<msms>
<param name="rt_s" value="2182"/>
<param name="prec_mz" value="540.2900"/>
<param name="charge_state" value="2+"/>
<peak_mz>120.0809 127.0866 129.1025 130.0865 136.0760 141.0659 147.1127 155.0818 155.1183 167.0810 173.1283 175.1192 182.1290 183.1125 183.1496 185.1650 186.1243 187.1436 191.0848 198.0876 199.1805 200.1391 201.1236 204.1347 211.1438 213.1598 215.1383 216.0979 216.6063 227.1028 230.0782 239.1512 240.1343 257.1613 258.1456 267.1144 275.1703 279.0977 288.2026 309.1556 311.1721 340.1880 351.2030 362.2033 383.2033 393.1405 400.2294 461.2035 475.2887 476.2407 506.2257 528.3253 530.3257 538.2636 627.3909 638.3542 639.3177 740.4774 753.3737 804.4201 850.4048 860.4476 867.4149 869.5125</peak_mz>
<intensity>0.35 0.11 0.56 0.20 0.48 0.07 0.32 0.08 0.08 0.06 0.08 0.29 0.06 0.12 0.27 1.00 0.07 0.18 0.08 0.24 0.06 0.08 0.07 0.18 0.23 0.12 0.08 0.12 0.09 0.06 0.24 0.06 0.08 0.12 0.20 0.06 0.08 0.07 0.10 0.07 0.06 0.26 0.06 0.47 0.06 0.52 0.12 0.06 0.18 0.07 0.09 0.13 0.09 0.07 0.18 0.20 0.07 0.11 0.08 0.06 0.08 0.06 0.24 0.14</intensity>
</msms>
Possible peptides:
1. VINDYLSQK (prob. 99%)
Modifications: none
Molecular formula: C48H78N12O16
Error: -0.4 ppm
Intensity explained: 48%
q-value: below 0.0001
Taxon: Proteus mirabilis
Order not shown by the fragments: V1-I2
Identified fragments: y1+ (147.1127), y2+ (275.1703), y3+ (362.2033), y4+ (475.2887), y5+ (638.3542), y6+ (753.3737), y7+ (867.4149), b2+ (213.1598), y1-H2O+ (129.1025), y1-NH3+ (130.0865), y2-H2O+ (257.1613), y2-NH3+ (258.1456), y7-NH3+ (850.4048), a2+ (185.1650), int. NDY (393.1405), int. INDY (506.2257), Y immonium (136.0760)

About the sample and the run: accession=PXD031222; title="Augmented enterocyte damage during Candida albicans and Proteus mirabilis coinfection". Species in the dataset: Candida albicans and Proteus mirabilis HI4320. Proteins were subjected to digestion with trypsin. MS/MS acquired on Q Exactive HF.